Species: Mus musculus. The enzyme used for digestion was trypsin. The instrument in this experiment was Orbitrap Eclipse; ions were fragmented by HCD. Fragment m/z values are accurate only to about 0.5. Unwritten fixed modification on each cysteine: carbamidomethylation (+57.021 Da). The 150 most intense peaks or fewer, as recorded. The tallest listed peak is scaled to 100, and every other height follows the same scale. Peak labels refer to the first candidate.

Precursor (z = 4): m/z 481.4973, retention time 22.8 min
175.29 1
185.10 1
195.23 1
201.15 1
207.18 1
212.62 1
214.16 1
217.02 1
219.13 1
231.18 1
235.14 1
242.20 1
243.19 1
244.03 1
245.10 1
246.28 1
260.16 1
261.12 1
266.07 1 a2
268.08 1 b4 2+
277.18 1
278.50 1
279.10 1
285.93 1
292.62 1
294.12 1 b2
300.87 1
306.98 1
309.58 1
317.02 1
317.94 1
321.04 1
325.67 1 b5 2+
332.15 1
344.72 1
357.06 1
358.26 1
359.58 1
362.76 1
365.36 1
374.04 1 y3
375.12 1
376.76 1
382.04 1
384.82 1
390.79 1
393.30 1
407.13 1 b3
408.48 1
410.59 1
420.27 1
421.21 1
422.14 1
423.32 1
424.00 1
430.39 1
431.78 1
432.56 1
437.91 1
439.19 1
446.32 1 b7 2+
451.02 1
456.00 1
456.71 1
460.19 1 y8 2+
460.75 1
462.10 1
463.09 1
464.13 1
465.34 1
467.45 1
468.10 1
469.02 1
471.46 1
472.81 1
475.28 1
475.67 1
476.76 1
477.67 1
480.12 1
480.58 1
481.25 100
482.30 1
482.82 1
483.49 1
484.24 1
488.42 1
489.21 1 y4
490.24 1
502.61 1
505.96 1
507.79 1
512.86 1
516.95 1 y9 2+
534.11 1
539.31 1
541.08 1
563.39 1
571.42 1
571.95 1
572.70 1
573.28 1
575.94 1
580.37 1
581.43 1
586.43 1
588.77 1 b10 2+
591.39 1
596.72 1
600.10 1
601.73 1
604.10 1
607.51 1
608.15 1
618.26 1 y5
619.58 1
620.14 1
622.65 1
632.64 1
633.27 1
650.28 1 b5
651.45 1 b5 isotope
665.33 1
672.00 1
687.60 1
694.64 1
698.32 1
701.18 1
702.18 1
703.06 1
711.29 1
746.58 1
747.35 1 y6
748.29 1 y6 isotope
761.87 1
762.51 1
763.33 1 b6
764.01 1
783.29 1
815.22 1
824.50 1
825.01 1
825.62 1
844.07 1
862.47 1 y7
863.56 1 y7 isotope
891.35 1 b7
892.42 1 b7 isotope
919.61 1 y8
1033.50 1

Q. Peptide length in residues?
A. Peptide length = 16 residues.

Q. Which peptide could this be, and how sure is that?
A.
1. RHLQDLQLGDEEDARK | 0.99

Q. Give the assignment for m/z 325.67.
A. m/z 325.67 corresponds to b5 2+, i.e. the first 5 residues (RHLQD), charge 2+.

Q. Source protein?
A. MKIAA0187 protein (Bms1, Q6ZQH0), residues 27 to 42.

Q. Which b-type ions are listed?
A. b2, b3, b4, b5, b6, b7 and b10.

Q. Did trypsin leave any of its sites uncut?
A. Missed cleavage count: 2; located after R1 and R15.